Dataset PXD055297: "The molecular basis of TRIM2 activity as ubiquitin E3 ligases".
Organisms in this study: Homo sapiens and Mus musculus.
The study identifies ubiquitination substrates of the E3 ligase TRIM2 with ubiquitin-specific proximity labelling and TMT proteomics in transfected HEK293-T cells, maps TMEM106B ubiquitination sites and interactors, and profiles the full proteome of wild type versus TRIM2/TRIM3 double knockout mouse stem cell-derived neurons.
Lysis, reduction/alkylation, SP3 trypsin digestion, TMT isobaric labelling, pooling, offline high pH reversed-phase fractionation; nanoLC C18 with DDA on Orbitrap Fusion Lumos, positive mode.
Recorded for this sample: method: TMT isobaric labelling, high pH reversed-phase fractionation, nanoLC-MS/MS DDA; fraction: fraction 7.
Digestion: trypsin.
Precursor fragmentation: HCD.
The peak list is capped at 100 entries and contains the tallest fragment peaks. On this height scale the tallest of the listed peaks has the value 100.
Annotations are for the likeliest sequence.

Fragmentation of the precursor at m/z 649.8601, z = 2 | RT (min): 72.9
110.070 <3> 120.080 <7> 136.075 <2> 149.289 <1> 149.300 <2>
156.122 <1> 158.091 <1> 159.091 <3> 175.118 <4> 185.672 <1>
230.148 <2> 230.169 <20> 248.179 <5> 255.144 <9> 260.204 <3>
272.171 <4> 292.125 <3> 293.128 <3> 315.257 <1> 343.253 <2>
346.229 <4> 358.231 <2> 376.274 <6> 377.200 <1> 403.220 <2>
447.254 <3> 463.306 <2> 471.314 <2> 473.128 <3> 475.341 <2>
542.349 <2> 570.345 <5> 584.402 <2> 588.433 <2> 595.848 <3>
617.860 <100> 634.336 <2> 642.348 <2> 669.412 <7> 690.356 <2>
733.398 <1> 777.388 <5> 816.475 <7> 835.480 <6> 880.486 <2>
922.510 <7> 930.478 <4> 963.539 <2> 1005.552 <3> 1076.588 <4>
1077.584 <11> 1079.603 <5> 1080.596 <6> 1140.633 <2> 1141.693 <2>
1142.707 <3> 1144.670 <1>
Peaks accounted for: y1 175.118, y2 272.171, y7 835.480, y8 922.510, b1 377.200, b4 634.336, b5 733.398, b6 880.486, y1-NH3 158.091, y2-NH3 255.144, b4-CH4SO 570.345, b5-CH4SO 669.412, b6-CH4SO 816.475, b7-CH4SO 963.539, prec-CH4SO(2+) 617.860, F immonium 120.080, cleaved tag 230.169
Candidate: (+229.16)-M(+15.99)SGLVFFPR (strong, 90%)
Molecular formula: C58[13C]4H96N13[15N]O14S
Calculated monoisotopic mass: 1297.7056 Da
Precursor mass error: +0.1 ppm
Intensity explained: 61%
Backbone bonds with an ion: 7 of 8
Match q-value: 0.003
Species: Mus musculus
Stretches of unproven order: G3-L4